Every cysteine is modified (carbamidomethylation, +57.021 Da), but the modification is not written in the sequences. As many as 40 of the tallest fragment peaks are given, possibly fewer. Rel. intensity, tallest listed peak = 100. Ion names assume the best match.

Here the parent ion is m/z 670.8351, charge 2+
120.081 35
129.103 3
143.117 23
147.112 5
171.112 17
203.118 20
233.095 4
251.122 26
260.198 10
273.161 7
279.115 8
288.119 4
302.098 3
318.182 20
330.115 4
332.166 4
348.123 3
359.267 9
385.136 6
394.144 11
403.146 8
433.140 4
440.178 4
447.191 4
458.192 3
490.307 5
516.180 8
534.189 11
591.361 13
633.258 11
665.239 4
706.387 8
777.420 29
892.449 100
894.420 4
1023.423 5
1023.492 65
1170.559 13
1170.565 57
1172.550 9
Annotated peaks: y(1) +K at 147.112, y(2) +L at 260.198, y(3) +V at 359.267, y(4) +M at 490.307, y(5) +T at 591.361, y(6) +D at 706.387, y(7) +A at 777.420, y(8) +D at 892.449, y(9) +M at 1023.492, y(10) +F at 1170.559, b(2) +AV at 171.112, b(3) +F at 318.182, y(1)-18 at 129.103, a(2) at 143.117, internal-TM at 233.095, internal-FM-28 at 251.122, internal-FM at 279.115, internal-ADT at 288.119, internal-DAD at 302.098, internal-DTM-18 at 330.115, internal-TMV at 332.166, internal-DTM at 348.123, internal-FMD at 394.144, internal-DADT at 403.146, internal-MDAD at 433.140, internal-DTMV at 447.191, immonium F at 120.081
Suggested sequence: AVFMDADTMVLK
Certainty: secure
Chemical formula: C59H97N13O18S2; Theoretical neutral mass: 1339.6516 Da; Precursor mass error: +3.0 ppm; Measured neutral mass: 1339.656 Da; Order taken from the database: A1-V2

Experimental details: The sample was taken from Schistosoma haematobium. Conditions of this sample: strain: Egyptian strain. Enzymatic digestion was performed using trypsin. Source instrument: TripleTOF 5600.